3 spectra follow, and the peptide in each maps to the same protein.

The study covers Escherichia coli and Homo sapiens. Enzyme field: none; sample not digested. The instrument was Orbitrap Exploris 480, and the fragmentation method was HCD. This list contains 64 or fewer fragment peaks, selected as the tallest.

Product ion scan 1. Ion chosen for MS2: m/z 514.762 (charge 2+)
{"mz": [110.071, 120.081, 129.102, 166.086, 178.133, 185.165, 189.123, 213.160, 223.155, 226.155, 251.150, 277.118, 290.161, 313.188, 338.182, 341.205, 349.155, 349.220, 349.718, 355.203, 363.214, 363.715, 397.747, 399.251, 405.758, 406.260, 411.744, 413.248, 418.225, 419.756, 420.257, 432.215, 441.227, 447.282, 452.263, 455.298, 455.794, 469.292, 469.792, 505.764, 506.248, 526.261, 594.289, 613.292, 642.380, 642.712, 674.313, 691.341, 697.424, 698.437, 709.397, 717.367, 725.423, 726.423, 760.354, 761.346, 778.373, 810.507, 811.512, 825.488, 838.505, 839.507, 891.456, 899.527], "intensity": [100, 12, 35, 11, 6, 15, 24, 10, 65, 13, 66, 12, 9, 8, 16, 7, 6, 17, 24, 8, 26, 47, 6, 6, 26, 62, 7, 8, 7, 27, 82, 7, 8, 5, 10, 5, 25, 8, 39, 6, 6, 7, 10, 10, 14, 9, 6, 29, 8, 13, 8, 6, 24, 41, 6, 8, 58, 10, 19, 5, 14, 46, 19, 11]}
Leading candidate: HLSPKGNEF
Match confidence: firm
Peak identities: 166.086 (y1); 594.289 (y5); 691.341 (y6); 778.373 (y7); 891.456 (y8); 251.150 (b2); 338.182 (b3); 277.118 (y2-H2O); 674.313 (y6-NH3); 761.346 (y7-NH3); 717.367 (b7-NH3); 223.155 (a2); 506.248 (prec-NH3++); 313.188 (internal SPK); 526.261 (internal PKGNE); 110.071 (immonium H); 120.081 (immonium F)

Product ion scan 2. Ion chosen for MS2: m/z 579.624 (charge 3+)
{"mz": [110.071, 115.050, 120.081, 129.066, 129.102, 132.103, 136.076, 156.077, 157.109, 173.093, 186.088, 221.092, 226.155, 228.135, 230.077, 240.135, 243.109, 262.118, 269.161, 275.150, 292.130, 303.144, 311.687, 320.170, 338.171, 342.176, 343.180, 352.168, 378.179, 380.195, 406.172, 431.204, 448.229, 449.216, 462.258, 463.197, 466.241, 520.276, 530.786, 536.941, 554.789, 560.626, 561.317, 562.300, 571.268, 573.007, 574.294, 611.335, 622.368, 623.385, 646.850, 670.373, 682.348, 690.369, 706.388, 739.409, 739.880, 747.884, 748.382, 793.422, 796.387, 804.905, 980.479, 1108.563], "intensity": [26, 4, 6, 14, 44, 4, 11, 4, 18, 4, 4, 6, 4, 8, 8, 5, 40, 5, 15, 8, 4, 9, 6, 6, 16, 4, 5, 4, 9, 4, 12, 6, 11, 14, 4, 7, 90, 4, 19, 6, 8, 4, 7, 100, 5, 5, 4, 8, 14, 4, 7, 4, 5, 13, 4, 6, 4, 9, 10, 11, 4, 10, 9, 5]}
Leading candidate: GANDSALKDENPKQHI
Match confidence: firm
Peak identities: 132.103 (y1); 269.161 (y2); 622.368 (y5); 311.687 (y5++); 980.479 (y8); 1108.563 (y9); 554.789 (y9++); 611.335 (y10++); 646.850 (y11++); 690.369 (y12++); 747.884 (y13++); 804.905 (y14++); 536.941 (y14+++); 129.066 (b2); 243.109 (b3); 380.195 (y3-NH3); 796.387 (y14-NH3++); 110.071 (immonium H); 748.382 (y13++ isotope)

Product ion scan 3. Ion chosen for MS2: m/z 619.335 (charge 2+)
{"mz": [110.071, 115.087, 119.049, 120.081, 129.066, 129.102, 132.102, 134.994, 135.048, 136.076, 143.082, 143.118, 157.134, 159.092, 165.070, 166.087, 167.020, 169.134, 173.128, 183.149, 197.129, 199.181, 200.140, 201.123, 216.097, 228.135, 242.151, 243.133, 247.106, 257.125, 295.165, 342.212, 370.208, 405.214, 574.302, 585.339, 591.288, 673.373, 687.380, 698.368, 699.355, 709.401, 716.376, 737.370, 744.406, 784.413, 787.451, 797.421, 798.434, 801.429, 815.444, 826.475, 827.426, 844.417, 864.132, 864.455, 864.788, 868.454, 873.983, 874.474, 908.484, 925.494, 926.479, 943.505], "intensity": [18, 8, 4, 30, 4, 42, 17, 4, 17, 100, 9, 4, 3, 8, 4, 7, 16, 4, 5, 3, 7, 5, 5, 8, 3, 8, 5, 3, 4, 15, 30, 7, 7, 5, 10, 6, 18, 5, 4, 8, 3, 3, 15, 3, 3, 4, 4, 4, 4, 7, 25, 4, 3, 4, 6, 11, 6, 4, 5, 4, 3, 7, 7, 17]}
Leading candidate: AANLKSMVQYL
Match confidence: firm
Peak identities: 132.102 (y1); 295.165 (y2); 868.454 (y7); 143.082 (b2); 257.125 (b3); 370.208 (b4); 585.339 (b6); 716.376 (b7); 815.444 (b8); 943.505 (b9); 405.214 (y3-H2O); 698.368 (b7-H2O); 699.355 (b7-NH3); 925.494 (b9-H2O); 926.479 (b9-NH3); 115.087 (a2); 342.212 (a4); 787.451 (a8); 200.140 (internal NL-CO); 228.135 (internal NL); 136.076 (immonium Y)

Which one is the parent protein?
Isoamyl acetate-hydrolyzing esterase 1 homolog (IAH1, Q2TAA2, Homo sapiens).

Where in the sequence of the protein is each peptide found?
GANDSALKDENPKQHI (87-102), AANLKSMVQYL (108-118), HLSPKGNEF (199-207).

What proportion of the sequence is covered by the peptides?
36 of 248 residues, which is 15%.